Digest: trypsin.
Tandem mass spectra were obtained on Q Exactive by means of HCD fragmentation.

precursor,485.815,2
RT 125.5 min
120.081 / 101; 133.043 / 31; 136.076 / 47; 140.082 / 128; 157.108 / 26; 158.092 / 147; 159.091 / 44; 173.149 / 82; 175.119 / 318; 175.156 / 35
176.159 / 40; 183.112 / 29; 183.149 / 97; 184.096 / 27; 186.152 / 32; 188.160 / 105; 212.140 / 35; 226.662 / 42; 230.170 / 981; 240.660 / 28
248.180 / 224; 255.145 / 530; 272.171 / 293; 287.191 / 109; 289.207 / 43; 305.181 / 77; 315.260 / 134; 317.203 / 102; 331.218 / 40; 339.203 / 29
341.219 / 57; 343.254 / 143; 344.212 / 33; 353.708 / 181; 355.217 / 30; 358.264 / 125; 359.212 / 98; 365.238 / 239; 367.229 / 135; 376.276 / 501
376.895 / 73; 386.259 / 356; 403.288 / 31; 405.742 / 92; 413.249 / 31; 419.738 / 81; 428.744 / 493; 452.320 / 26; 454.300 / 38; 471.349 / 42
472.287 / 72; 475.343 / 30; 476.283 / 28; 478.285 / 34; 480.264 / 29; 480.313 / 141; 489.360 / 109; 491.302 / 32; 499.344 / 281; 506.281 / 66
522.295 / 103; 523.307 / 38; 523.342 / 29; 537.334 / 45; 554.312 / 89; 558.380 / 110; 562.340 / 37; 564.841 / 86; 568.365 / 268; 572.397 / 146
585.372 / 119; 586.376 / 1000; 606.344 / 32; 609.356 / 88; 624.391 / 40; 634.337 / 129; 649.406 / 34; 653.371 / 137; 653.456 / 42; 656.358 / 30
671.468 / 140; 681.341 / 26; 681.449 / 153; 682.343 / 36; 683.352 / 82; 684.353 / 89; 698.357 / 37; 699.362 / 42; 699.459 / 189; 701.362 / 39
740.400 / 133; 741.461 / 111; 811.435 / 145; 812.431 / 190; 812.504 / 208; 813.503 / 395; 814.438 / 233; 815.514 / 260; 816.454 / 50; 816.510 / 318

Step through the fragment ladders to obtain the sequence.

The 2+ precursor ion, m/z 485.815, has neutral mass 969.615 Da.

y ions read from the C-terminal end; the starting point is water plus a proton (19.018):
y1 175.119: +156.101 = R
y2 272.171: +97.052 = P
y4 472.287: +200.116 = tentatively L/I + S, or T + V, order unknown
y5 585.372: +113.085 = L/I
Step from the last y ion to MH+: 385.25 = tentatively R, or G + V, after taking off the terminal +229.16, order unknown

Beginning at a proton (1.007), read the b ions from the N-terminus:
b1 287.191: +286.184 = G with the terminal +229.16
b2 386.259: +99.068 = V
b3 499.344: +113.085 = L/I
b4 586.376: +87.032 = S
b5 699.459: +113.083 = L/I
The gap from the last b ion to the whole peptide (MH+, less water) is 253.15, which corresponds to tentatively P + R, order unknown

Matched peptide: (tmt)-GVISIPR. Calculated mass: 969.617 Da. The mass differences alone cannot distinguish L from I.

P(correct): 0.98
Peaks accounted for: 175.119 = y1+, 272.171 = y2+, 472.287 = y4+, 585.372 = y5+, 287.191 = b1+, 386.259 = b2+, 499.344 = b3+, 586.376 = b4+, 699.459 = b5+, 157.108 = y1-H2O+, 158.092 = y1-NH3+, 255.145 = y2-NH3+, 568.365 = b4-H2O+, 681.449 = b5-H2O+, 358.264 = a2+, 471.349 = a3+, 558.380 = a4+, 671.468 = a5+, 230.170 = tag ion